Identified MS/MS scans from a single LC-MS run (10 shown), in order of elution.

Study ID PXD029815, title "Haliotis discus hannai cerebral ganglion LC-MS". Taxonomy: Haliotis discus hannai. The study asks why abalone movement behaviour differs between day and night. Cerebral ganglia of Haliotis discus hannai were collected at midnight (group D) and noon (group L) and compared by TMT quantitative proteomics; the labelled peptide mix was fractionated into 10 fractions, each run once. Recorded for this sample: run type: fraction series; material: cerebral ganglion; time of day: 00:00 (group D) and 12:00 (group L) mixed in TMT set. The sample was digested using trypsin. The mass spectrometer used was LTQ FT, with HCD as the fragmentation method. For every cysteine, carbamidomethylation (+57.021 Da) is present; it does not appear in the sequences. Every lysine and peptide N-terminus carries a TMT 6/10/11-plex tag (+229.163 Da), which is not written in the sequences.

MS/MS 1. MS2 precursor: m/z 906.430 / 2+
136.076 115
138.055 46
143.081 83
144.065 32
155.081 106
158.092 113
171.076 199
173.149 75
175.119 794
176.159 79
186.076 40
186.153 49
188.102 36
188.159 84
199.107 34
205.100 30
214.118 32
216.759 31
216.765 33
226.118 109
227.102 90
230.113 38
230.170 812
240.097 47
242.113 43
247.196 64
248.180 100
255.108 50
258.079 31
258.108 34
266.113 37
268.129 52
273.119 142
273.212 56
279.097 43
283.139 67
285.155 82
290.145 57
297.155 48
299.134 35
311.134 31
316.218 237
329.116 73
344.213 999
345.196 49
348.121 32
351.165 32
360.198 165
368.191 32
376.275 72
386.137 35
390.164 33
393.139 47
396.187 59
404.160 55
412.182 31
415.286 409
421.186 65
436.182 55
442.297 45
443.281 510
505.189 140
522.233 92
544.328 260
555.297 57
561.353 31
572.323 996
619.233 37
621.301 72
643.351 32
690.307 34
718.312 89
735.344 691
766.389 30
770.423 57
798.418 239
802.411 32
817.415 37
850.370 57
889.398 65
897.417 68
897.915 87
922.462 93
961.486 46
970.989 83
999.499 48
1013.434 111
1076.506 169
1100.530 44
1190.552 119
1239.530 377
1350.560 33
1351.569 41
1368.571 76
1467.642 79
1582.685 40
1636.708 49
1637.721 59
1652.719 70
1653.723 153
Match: NVEPEYDNVTMDR picked at isotope +1 (prob. 0.99)
Cleavages seen: 11 of 12
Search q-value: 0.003
Observed mass: 1810.845 Da (M+1 peak)
Order not fixed by the main ion series: P4-E5
Fragment ions: 136.076 -> imm Y, 158.092 -> y1-17, 175.119 -> y1, 199.107 -> EP-28 internal, 214.118 -> NV internal, 227.102 -> EP internal, 230.170 -> whole tag, 273.119 -> y2-17, 279.097 -> YD internal, 290.145 -> y2, 316.218 -> a1, 344.213 -> b1, 348.121 -> TMD internal, 390.164 -> PEY internal, 393.139 -> YDN internal, 404.160 -> y3-17, 415.286 -> a2, 421.186 -> y3, 443.281 -> b2, 505.189 -> PEYD internal, 522.233 -> y4, 544.328 -> a3, 555.297 -> b3-17, 572.323 -> b3, 619.233 -> PEYDN internal, 621.301 -> y5, 718.312 -> y6-17, 735.344 -> y6, 770.423 -> a5, 798.418 -> b5, 850.370 -> y7, 897.417 -> p-17^2, 897.915 -> p-17^2 isotope, 961.486 -> b6, 1013.434 -> y8, 1076.506 -> b7, 1190.552 -> b8, 1239.530 -> y10, 1350.560 -> y11-18, 1351.569 -> y11-18 isotope, 1368.571 -> y11, 1467.642 -> y12

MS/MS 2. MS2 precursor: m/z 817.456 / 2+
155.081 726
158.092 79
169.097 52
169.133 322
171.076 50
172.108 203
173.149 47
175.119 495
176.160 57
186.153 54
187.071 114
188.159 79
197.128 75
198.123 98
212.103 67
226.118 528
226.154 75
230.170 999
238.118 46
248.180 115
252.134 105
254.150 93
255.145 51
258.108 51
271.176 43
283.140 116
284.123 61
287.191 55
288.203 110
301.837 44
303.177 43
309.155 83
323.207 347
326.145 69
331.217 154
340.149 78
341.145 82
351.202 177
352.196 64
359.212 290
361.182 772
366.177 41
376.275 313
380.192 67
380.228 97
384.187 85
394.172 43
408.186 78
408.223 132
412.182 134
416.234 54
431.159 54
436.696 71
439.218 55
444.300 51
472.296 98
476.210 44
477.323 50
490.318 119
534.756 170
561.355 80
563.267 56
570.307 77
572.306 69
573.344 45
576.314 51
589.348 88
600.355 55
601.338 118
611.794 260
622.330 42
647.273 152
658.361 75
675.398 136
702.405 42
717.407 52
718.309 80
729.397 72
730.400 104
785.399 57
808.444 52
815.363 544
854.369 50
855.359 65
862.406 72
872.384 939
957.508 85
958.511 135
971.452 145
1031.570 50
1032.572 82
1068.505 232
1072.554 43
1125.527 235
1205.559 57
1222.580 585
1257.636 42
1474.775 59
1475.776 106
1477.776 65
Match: ELEGALDNANK picked at isotope +2 (prob. 0.90)
Cleavages seen: 9 of 10
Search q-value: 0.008
Observed mass: 1632.897 Da (M+2 peak)
Order not fixed by the main ion series: L6-D7
Fragment ions: 230.170 -> whole tag, 331.217 -> a1, 359.212 -> b1, 376.275 -> y1, 444.300 -> a2, 472.296 -> b2, 490.318 -> y2, 561.355 -> y3, 573.344 -> a3, 601.338 -> b3, 658.361 -> b4, 675.398 -> y4, 729.397 -> b5, 730.400 -> b5 isotope, 957.508 -> b7, 958.511 -> b7 isotope, 1031.570 -> y8, 1032.572 -> y8 isotope

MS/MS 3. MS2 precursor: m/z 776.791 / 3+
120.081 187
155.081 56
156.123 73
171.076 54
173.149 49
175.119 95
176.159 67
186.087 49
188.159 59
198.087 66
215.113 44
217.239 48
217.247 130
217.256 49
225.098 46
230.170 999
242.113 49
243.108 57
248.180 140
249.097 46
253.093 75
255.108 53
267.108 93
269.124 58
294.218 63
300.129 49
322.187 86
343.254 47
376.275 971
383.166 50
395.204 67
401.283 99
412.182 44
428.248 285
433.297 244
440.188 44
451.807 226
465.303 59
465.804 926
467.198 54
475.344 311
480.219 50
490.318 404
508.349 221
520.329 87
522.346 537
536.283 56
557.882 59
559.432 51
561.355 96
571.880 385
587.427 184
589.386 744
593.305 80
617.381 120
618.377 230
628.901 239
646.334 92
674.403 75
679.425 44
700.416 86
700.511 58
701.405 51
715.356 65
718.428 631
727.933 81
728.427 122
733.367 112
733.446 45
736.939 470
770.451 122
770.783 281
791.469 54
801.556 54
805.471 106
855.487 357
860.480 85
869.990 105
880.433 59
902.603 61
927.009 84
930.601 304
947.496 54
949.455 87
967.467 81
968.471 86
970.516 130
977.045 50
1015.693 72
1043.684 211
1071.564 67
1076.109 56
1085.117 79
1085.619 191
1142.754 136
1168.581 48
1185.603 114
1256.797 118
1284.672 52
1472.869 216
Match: KLTEIVNTDHENVK picked at isotope +1 (prob. 0.99)
Cleavages seen: 13 of 13
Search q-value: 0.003
Observed mass: 2327.351 Da (M+1 peak)
Order not fixed by the main ion series: none
Fragment ions: 225.098 -> DH-28 internal, 230.170 -> whole tag, 249.097 -> HE-18 internal, 253.093 -> DH internal, 267.108 -> HE internal, 294.218 -> b1^2, 376.275 -> y1, 401.283 -> b3^2, 428.248 -> y5^2, 465.804 -> b4^2, 475.344 -> y2, 480.219 -> HENV internal, 522.346 -> b5^2, 536.283 -> y7^2, 559.432 -> a1, 571.880 -> b6^2, 587.427 -> b1, 589.386 -> y3, 593.305 -> y8^2, 628.901 -> b7^2, 679.425 -> b8^2, 700.416 -> y4-18, 700.511 -> b2, 701.405 -> y4-17, 718.428 -> y4, 727.933 -> b9-18^2, 728.427 -> b9-17^2, 736.939 -> b9^2, 770.451 -> p-18^3, 770.783 -> p-17^3, 801.556 -> b3, 805.471 -> b10^2, 855.487 -> y5, 869.990 -> b11^2, 902.603 -> a4, 927.009 -> b12^2, 930.601 -> b4, 970.516 -> y6, 1015.693 -> a5, 1043.684 -> b5, 1071.564 -> y7, 1142.754 -> b6, 1168.581 -> y8-17, 1185.603 -> y8, 1256.797 -> b7, 1284.672 -> y9, 1472.869 -> b9

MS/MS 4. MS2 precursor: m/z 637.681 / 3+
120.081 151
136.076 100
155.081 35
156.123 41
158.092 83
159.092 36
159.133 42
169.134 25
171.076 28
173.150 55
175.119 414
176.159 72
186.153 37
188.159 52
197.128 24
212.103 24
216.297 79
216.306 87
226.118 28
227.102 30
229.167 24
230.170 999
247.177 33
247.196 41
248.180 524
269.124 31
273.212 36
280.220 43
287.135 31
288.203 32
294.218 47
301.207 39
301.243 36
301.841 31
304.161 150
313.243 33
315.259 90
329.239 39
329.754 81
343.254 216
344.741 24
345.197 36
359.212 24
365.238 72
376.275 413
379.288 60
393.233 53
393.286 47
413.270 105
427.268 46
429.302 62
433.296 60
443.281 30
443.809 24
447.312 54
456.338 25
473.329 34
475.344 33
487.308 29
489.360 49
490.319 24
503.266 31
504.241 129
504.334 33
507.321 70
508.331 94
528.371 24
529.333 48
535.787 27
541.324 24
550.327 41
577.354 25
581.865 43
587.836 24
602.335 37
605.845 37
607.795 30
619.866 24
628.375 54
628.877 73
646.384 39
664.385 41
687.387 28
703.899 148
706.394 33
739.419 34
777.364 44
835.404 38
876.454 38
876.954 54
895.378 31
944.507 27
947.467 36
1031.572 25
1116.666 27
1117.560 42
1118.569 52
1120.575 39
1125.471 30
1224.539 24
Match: KVVTEFEDAEER picked at isotope +1 (prob. 0.99)
Cleavages seen: 11 of 11
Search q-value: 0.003
Observed mass: 1910.021 Da (M+1 peak)
Order not fixed by the main ion series: none
Fragment ions: 120.081 -> imm F, 158.092 -> y1-17, 175.119 -> y1, 230.170 -> whole tag, 287.135 -> y2-17, 294.218 -> b1^2, 304.161 -> y2, 393.286 -> b3^2, 443.809 -> b4^2, 504.241 -> y4, 508.331 -> b5^2, 581.865 -> b6^2, 646.384 -> b7^2, 703.899 -> b8^2, 739.419 -> b9^2, 895.378 -> y7, 1125.471 -> y9, 1224.539 -> y10

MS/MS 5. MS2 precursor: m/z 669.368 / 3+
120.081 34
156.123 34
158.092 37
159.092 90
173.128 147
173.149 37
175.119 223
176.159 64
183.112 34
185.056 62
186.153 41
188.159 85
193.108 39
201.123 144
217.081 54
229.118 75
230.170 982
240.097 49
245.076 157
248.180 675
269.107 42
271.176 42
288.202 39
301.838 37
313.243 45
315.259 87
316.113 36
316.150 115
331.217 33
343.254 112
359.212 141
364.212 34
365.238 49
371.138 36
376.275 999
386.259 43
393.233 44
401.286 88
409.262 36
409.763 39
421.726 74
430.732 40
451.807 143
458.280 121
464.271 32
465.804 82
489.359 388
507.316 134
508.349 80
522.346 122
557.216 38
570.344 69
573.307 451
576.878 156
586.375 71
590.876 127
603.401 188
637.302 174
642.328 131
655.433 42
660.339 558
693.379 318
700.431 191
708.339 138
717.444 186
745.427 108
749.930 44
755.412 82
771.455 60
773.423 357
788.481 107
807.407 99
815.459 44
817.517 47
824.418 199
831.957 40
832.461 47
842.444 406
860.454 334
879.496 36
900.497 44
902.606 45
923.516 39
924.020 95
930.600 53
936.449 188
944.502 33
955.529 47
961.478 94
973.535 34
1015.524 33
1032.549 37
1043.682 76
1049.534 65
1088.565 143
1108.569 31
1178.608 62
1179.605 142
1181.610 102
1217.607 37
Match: EVDSLSLDEANNLK picked at isotope +1 (prob. 0.99)
Cleavages seen: 13 of 13
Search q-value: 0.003
Observed mass: 2005.082 Da (M+1 peak)
Order not fixed by the main ion series: none
Fragment ions: 173.128 -> SL-28 internal, 183.112 -> SL-18 internal, 201.123 -> SL internal, 217.081 -> DE-28 internal, 229.118 -> LD internal, 230.170 -> whole tag, 245.076 -> DE internal, 316.113 -> DEA internal, 316.150 -> DSL internal, 331.217 -> a1, 359.212 -> b1, 376.275 -> y1, 458.280 -> b2, 489.359 -> y2, 573.307 -> b3, 586.375 -> y3-17, 603.401 -> y3, 642.328 -> b4-18, 660.339 -> b4, 717.444 -> y4, 745.427 -> a5, 755.412 -> b5-18, 771.455 -> y5-17, 773.423 -> b5, 788.481 -> y5, 832.461 -> a6, 842.444 -> b6-18, 860.454 -> b6, 900.497 -> y6-17, 955.529 -> b7-18, 973.535 -> b7, 1015.524 -> y7-17, 1032.549 -> y7, 1088.565 -> b8, 1217.607 -> b9

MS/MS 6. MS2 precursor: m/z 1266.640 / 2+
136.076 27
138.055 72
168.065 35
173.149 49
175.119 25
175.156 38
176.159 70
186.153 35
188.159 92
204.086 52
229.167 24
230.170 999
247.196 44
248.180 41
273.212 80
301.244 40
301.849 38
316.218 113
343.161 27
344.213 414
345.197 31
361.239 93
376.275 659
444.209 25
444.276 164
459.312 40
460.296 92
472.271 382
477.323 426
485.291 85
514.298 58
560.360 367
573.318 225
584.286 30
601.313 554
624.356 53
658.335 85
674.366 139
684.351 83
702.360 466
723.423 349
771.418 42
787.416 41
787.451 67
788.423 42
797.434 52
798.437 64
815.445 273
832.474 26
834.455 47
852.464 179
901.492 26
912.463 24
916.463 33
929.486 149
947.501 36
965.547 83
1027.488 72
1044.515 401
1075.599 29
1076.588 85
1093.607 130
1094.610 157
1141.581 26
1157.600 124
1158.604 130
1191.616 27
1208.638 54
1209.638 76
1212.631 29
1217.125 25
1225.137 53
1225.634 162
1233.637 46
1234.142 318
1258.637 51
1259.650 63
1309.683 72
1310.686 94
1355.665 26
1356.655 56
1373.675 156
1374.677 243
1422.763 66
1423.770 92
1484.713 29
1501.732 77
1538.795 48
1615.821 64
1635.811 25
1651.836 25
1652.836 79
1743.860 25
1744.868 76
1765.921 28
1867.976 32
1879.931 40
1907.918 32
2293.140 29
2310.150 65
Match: NQETINDLTDQ(deam)LEYM(ox)TK picked at isotope +1 (prob. 0.90)
Cleavages seen: 15 of 16
Observed mass: 2531.265 Da (M+1 peak)
Order not fixed by the main ion series: Q11-L12
Fragment ions: 136.076 -> imm Y, 230.170 -> whole tag, 316.218 -> a1, 343.161 -> IND internal, 344.213 -> b1, 376.275 -> y1, 444.209 -> TIND internal, 444.276 -> a2, 459.312 -> y2-18, 460.296 -> y2-17, 472.271 -> b2, 477.323 -> y2, 560.360 -> y3-64, 573.318 -> a3, 584.286 -> b3-17, 601.313 -> b3, 624.356 -> y3, 674.366 -> a4, 684.351 -> b4-18, 702.360 -> b4, 723.423 -> y4-64, 787.416 -> y4, 787.451 -> a5, 788.423 -> y4 isotope, 797.434 -> b5-18, 798.437 -> b5-18 isotope, 815.445 -> b5, 852.464 -> y5-64, 901.492 -> a6, 912.463 -> b6-17, 916.463 -> y5, 929.486 -> b6, 965.547 -> y6-64, 1027.488 -> b7-17, 1044.515 -> b7, 1157.600 -> b8, 1158.604 -> b8 isotope, 1258.637 -> b9, 1259.650 -> b9 isotope, 1355.665 -> b10-18, 1356.655 -> b10-17, 1373.675 -> b10, 1374.677 -> y9, 1484.713 -> b11-18, 1907.918 -> b14

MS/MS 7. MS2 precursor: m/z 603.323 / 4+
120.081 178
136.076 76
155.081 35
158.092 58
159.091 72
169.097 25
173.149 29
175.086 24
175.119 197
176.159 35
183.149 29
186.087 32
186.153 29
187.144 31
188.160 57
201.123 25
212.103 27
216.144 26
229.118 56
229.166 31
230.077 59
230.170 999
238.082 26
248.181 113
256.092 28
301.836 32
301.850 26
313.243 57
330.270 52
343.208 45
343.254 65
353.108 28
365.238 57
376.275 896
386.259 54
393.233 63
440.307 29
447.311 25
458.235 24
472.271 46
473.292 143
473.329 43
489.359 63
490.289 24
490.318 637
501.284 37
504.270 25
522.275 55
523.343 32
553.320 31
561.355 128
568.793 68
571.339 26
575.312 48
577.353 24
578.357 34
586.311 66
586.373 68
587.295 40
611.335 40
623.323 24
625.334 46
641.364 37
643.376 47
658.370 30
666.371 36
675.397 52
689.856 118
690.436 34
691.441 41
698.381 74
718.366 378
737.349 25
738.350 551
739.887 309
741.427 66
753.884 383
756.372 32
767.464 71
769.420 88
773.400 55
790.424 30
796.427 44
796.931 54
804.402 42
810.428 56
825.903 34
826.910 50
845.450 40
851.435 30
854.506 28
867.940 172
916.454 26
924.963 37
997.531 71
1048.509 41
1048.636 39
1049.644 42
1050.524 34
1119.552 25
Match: YETDIRELEGALDNANK picked at isotope +1 (prob. 0.99)
Cleavages seen: 16 of 16
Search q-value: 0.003
Observed mass: 2409.263 Da (M+1 peak)
Order not fixed by the main ion series: none
Fragment ions: 136.076 -> imm Y, 158.092 -> NA-28 internal, 186.087 -> NA internal, 201.123 -> DI-28 internal, 229.118 -> DI internal, 230.077 -> DN internal, 230.170 -> whole tag, 365.238 -> a1, 376.275 -> y1, 393.233 -> b1, 473.292 -> y2-17, 490.318 -> y2, 504.270 -> b6^2, 522.275 -> b2, 561.355 -> y3, 568.793 -> b7^2, 623.323 -> b3, 625.334 -> b8^2, 658.370 -> y4-17, 675.397 -> y4, 689.856 -> b9^2, 718.366 -> b10^2, 738.350 -> b4, 753.884 -> b11^2, 773.400 -> y5-17, 790.424 -> y5, 810.428 -> b12^2, 851.435 -> b5, 867.940 -> b13^2, 916.454 -> b14-17^2, 924.963 -> b14^2, 1119.552 -> b7-17

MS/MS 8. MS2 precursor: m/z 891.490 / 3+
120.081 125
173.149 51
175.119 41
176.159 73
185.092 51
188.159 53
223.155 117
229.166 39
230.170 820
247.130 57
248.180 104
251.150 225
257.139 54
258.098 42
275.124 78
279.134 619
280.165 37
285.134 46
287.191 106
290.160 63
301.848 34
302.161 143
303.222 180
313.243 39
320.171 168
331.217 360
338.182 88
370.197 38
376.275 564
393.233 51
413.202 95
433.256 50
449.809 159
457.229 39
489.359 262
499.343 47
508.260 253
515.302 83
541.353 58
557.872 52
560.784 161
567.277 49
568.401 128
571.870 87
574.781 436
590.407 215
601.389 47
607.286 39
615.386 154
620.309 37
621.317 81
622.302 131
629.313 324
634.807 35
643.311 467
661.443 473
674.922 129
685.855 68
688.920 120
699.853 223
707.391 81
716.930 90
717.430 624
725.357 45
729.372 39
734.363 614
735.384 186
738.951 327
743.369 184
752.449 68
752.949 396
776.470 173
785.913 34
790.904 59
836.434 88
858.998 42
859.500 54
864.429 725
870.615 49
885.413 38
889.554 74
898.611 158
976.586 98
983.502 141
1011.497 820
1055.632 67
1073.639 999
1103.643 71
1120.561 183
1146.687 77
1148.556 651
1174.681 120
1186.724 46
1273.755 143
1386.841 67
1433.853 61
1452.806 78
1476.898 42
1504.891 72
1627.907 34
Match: YDNLEFHHLSIPSLDATLK picked at isotope +1 (prob. 0.99)
Cleavages seen: 18 of 18
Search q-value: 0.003
Observed mass: 2671.448 Da (M+1 peak)
Order not fixed by the main ion series: none
Fragment ions: 120.081 -> imm F, 185.092 -> PS internal, 223.155 -> HL-28 internal, 230.170 -> whole tag, 247.130 -> HH-28 internal, 251.150 -> HL internal, 257.139 -> FH-28 internal, 275.124 -> HH internal, 285.134 -> FH internal, 287.191 -> y3-17^2, 320.171 -> HLS-18 internal, 338.182 -> HLS internal, 376.275 -> y1, 393.233 -> b1, 413.202 -> PSLD internal, 489.359 -> y2, 508.260 -> b2, 574.781 -> b7^2, 590.407 -> y3, 622.302 -> b3, 643.311 -> b8^2, 661.443 -> y4, 699.853 -> b9^2, 707.391 -> a4, 734.363 -> b10-18^2, 735.384 -> b4, 743.369 -> b10^2, 776.470 -> y5, 790.904 -> b11-18^2, 836.434 -> a5, 864.429 -> b5, 889.554 -> y6, 976.586 -> y7, 983.502 -> a6, 1011.497 -> b6, 1055.632 -> y8-18, 1073.639 -> y8, 1120.561 -> a7, 1148.556 -> b7, 1186.724 -> y9, 1273.755 -> y10, 1386.841 -> y11

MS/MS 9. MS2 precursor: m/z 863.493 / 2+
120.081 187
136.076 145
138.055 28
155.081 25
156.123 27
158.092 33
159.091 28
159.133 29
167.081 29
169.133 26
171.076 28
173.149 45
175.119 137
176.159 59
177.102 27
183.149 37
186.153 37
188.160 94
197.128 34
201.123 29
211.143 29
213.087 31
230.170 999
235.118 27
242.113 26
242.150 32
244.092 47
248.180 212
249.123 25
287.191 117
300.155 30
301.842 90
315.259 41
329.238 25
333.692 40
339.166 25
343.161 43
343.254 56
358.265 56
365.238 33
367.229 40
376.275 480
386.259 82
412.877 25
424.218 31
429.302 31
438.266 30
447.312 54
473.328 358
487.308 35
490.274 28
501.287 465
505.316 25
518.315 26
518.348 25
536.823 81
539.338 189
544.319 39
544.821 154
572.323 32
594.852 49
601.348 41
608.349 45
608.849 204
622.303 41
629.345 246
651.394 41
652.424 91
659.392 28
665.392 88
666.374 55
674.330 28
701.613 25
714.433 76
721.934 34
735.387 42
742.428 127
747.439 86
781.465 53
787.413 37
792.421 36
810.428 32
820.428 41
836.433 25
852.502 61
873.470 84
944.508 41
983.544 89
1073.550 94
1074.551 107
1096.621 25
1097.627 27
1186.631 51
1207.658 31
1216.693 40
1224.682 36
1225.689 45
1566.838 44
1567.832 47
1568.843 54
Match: GVDQIMAEIYK picked at isotope +1 (prob. 0.90)
Cleavages seen: 10 of 10
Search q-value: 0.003
Observed mass: 1724.971 Da (M+1 peak)
Order not fixed by the main ion series: none
Fragment ions: 136.076 -> imm Y, 230.170 -> whole tag, 287.191 -> b1, 343.161 -> VDQ internal, 358.265 -> a2, 376.275 -> y1, 386.259 -> b2, 501.287 -> b3, 539.338 -> y2, 601.348 -> a4, 629.345 -> b4, 652.424 -> y3, 714.433 -> a5, 742.428 -> b5, 781.465 -> y4, 852.502 -> y5, 873.470 -> b6, 944.508 -> b7, 983.544 -> y6, 1073.550 -> b8, 1074.551 -> b8 isotope, 1096.621 -> y7, 1097.627 -> y7 isotope, 1186.631 -> b9, 1207.658 -> y8-17, 1224.682 -> y8, 1225.689 -> y8 isotope

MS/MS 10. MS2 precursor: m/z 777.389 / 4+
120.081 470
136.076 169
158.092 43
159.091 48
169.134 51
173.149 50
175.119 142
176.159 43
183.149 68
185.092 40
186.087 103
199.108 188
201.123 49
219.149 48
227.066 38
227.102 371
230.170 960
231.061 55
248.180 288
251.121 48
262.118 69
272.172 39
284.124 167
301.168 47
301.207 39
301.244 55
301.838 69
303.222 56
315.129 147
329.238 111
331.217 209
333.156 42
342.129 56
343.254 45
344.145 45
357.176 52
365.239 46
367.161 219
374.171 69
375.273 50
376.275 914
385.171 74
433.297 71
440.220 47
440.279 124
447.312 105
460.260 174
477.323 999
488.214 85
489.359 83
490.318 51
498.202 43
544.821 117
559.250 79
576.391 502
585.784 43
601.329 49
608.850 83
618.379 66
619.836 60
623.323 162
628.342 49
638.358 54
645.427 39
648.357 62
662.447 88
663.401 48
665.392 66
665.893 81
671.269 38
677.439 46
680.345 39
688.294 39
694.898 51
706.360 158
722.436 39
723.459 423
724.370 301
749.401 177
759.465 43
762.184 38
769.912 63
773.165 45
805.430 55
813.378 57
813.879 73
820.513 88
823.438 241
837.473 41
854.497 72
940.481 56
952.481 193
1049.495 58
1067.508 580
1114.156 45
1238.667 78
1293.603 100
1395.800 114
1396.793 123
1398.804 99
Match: TEYTVEDPEFNAELPEGTMFVTK picked at isotope +1 (prob. 0.95)
Cleavages seen: 14 of 22
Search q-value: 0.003
Observed mass: 3105.527 Da (M+1 peak)
Order not fixed by the main ion series: P8-E9, F10-L14, P15-T18
Fragment ions: 120.081 -> imm F, 136.076 -> imm Y, 158.092 -> NA-28 internal, 186.087 -> NA internal, 199.108 -> PE-28 internal, 201.123 -> TV internal, 227.102 -> PE internal, 230.170 -> whole tag, 262.118 -> FN internal, 284.124 -> PEG internal, 303.222 -> a1, 315.129 -> NAE internal, 331.217 -> b1, 333.156 -> FNA internal, 342.129 -> EDP internal, 344.145 -> VED internal, 374.171 -> PEF internal, 376.275 -> y1, 385.171 -> PEGT internal, 460.260 -> b2, 477.323 -> y2, 488.214 -> PEFN internal, 559.250 -> PEFNA internal, 576.391 -> y3, 619.836 -> y9^2, 623.323 -> b3, 688.294 -> PEFNAE internal, 706.360 -> b4-18, 723.459 -> y4, 724.370 -> b4, 805.430 -> b5-18, 823.438 -> b5, 837.473 -> y5-17, 854.497 -> y5, 952.481 -> b6, 1049.495 -> b7-18, 1067.508 -> b7, 1238.667 -> y9, 1293.603 -> b9